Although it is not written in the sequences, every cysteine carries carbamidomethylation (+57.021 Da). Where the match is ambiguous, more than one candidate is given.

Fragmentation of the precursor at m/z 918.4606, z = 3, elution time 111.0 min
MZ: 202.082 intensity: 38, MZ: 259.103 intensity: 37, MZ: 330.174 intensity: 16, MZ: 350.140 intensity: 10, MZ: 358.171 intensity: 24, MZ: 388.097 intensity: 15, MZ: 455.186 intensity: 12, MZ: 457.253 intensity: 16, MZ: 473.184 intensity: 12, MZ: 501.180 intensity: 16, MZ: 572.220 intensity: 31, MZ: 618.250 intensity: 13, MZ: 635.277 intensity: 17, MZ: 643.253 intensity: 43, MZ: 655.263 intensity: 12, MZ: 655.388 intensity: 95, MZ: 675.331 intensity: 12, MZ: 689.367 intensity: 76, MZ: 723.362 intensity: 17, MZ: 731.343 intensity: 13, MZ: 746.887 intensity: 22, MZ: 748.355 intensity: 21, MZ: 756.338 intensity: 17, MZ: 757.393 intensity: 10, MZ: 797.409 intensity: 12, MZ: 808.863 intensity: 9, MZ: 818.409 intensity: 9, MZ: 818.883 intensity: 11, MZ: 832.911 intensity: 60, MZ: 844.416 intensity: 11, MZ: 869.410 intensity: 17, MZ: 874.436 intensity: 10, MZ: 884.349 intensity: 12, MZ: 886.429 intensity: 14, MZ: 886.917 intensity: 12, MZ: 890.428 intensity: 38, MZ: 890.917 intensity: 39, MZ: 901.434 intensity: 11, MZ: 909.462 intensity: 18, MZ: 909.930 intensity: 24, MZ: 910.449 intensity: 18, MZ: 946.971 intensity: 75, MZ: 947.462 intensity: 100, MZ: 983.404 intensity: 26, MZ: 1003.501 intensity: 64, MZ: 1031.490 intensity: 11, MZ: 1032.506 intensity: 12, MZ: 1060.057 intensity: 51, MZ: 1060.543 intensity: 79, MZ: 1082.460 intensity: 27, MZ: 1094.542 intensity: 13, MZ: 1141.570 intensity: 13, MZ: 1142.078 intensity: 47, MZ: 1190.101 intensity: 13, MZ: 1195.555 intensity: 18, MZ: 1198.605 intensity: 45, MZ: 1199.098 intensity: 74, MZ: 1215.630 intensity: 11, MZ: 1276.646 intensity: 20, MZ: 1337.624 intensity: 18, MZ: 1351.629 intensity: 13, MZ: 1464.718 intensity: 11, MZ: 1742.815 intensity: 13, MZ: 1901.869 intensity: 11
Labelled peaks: 655.388 y6+, 689.367 y12++, 746.887 y13++, 832.911 y15++, 890.428 y16++, 946.971 y17++, 1003.501 y18++, 1060.057 y19++, 1141.570 y20++, 1198.605 y21++, 1276.646 y23++, 202.082 b2+, 259.103 b3+, 358.171 b4+, 635.277 b6+, 748.355 b7+, 1190.101 y21-NH3++, 455.186 b5-NH3+, 618.250 b6-NH3+, 731.343 b7-NH3+, 844.416 b8-NH3+, 890.917 b17-NH3++, 330.174 a4+, 1199.098 y21++ 13C
Top hit: NSGVNYLILDGDDPARPWDPLAAQR - 0.99
Mods: none | Theoretical neutral mass: 2752.3569 Da | Intensity explained: 53% | Bonds covered: 12 of 24 | Stretches of unproven order: N1-S2, G11-D12, P14-D19, P20-R25

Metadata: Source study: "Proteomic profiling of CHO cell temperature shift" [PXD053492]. Source species: Cricetulus griseus. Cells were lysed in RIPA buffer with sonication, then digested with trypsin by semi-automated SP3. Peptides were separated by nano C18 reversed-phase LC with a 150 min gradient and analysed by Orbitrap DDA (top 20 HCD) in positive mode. Recorded for this sample: strain: CHO-K1 (monoclonal antibody producing); material: cells; medium: SFM-II; treatment: 37 °C (no shift). Cleavage enzyme: trypsin. Acquisition: HCD on Orbitrap Eclipse.